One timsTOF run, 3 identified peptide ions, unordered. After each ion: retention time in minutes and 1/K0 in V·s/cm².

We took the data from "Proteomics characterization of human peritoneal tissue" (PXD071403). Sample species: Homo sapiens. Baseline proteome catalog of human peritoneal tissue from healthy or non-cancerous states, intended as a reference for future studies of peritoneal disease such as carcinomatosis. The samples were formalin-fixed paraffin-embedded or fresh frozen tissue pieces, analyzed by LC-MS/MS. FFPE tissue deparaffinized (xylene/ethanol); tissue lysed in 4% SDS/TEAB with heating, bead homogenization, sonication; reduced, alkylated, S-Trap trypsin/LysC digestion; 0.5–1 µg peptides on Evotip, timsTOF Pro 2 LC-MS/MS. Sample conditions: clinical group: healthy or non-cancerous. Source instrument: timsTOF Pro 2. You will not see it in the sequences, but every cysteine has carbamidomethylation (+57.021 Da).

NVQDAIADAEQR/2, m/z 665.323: 33.5 min, 1/K0 0.927
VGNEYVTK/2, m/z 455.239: 8.1 min, 1/K0 0.740
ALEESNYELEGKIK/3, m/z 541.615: 29.0 min, 1/K0 0.800